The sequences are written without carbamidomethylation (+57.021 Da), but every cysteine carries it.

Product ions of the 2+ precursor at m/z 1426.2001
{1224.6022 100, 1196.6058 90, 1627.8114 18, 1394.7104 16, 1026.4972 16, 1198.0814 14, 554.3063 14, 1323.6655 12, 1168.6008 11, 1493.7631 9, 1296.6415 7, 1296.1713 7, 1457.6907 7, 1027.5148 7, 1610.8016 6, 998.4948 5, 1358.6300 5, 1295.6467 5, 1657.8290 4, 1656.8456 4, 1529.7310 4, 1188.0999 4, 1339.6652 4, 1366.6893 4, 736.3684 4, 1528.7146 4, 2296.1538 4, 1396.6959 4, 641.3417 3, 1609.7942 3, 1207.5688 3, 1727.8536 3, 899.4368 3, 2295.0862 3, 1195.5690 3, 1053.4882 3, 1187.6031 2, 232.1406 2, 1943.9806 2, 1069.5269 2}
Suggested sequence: SSSPTPPGPTGSAAYVAVPTPNSSSPGPAGR (confidence 90%)
Mods: none
Calculated monoisotopic mass: 2850.3784 Da
Bonds covered: 13 of 30
From protein: Hairy/enhancer-of-split related with YRPW motif-like protein (HEYL, Q9NQ87)
Species: Homo sapiens
Peak assignments:
m/z 232.1406: y2
m/z 554.3063: y6
m/z 641.3417: y7
m/z 1026.4972: y11
m/z 1053.4882: b12
m/z 1187.6031: y26-H2O++
m/z 1188.0999: y26-NH3++
m/z 1195.5690: b14
m/z 1196.6058: y26++
m/z 1207.5688: y13-NH3
m/z 1224.6022: y13
m/z 1295.6467: y28++
m/z 1323.6655: y14
m/z 1358.6300: b15
m/z 1394.7104: y15
m/z 1457.6907: b16
m/z 1493.7631: y16
m/z 1528.7146: b17
m/z 1529.7310: b17 M+1
m/z 1609.7942: b18-H2O
m/z 1610.8016: b18-H2O M+1
m/z 1627.8114: b18
m/z 1656.8456: y17
m/z 1727.8536: y18

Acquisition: Organism of origin: Homo sapiens. Fragmentation was carried out by HCD.